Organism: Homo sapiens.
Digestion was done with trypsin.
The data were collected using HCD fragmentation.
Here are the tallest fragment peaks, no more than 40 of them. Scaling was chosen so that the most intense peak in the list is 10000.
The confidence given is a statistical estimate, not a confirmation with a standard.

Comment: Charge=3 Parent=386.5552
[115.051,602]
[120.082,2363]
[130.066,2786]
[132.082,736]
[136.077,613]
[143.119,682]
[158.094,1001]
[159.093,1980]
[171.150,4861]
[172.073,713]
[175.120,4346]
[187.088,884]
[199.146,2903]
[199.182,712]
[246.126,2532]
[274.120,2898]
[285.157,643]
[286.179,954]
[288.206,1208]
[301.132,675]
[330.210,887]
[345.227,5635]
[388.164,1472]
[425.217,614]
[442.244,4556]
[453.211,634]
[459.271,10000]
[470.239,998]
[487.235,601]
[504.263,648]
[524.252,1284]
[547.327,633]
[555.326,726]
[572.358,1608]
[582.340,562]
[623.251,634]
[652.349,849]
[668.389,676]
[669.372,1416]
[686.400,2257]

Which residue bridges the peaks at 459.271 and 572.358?
The residue matching the gap of 113.087 is leucine or isoleucine (L/I), residue mass 113.084.

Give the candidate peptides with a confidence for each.
VVSWNINGIR
Probability: 99%
Also possible: n/a

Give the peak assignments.
158.094 y1-NH3
159.093 Imm-W
171.150 a2
172.073 int. NG
175.120 y1
199.146 b2
246.126 int. SW-CO
274.120 int. SW
285.157 int. ING
286.179 b3
288.206 y2
301.132 int. WN
345.227 y3
388.164 int. SWN
442.244 y4-NH3
459.271 y4
487.235 int. VSWN
555.326 y5-NH3
572.358 y5
669.372 y6-NH3
686.400 y6